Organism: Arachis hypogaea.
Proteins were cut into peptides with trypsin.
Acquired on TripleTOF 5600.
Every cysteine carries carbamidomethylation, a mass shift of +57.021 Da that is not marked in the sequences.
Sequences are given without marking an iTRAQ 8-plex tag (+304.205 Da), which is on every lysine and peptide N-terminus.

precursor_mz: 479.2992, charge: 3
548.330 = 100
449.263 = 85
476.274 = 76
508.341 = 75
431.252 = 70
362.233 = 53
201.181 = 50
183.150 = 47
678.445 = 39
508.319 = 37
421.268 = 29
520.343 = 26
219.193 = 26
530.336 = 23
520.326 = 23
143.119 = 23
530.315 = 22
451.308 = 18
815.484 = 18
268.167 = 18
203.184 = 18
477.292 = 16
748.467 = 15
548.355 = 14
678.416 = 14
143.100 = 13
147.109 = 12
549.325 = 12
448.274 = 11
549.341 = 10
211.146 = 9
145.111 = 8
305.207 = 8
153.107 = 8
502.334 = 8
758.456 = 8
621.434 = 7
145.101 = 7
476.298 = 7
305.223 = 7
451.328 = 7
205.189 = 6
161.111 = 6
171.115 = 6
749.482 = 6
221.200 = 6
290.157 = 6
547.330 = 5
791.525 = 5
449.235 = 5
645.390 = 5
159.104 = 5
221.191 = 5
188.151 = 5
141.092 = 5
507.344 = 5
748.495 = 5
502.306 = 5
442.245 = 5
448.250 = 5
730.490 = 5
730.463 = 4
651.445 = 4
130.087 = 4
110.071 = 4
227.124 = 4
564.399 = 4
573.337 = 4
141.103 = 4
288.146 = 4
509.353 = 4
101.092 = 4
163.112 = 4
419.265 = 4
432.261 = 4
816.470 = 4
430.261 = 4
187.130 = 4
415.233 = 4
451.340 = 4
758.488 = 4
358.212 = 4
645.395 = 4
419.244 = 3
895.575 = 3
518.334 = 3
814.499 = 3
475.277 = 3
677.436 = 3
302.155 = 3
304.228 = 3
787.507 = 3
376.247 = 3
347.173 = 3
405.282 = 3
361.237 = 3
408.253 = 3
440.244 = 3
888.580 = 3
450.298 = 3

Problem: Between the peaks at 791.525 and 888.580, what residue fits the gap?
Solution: That is a gap of 97.055, so it matches proline (P) (residue mass 97.053).

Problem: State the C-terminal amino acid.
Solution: Lysine, K.

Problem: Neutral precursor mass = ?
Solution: In daltons, 1434.876, from (m/z − 1.00728) × 3.

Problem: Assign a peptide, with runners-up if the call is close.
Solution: {"GSVPIGIGK": "99%"}

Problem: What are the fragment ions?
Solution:
internal PIG: 268.167
b1: 362.233
a2: 421.268
b2-18: 431.252
b2: 449.263
y2: 508.341
a3: 520.343
b3-18: 530.315
b3: 548.330
y3: 621.434
b4: 645.390
y4: 678.445
y5: 791.525
b6: 815.484
y6: 888.580